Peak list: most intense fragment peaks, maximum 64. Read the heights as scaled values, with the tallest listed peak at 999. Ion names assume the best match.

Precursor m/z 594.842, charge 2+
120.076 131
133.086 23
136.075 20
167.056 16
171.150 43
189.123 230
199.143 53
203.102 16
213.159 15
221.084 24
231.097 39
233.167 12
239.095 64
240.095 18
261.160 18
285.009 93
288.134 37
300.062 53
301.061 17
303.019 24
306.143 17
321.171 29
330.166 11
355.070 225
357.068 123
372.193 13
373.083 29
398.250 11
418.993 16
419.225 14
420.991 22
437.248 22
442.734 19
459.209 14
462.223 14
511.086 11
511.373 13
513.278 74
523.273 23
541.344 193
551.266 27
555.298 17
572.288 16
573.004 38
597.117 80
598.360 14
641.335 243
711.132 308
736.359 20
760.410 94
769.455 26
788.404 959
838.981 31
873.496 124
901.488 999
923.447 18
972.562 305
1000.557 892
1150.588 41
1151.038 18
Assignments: 189.123 [y(2) +VA], 398.250 [b(3) +RQI], 513.278 [b(4) +D], 641.335 [b(5) +Q], 321.171 [b(5)(2+)], 788.404 [b(6) +F], 901.488 [b(7) +L], 1000.557 [b(8) +V], 442.734 [b(7)-NH3(2+)], 760.410 [a(6)], 873.496 [a(7)], 972.562 [a(8)], 171.150 [VV-CO internal], 199.143 [VV internal], 213.159 [LV internal], 233.167 [FL-CO internal], 261.160 [FL internal]
Rank 1: RQIDQFLVVA (99%)
Mods: none
Molecular formula: C54H89N15O15
Share of listed intensity explained: 67%
Cleavages seen: 6 of 9
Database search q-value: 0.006
Precursor neutral mass: 1187.669 Da

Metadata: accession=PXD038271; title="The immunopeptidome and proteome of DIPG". Sample origin: Homo sapiens. Take into account that no protease digestion was applied to these peptides.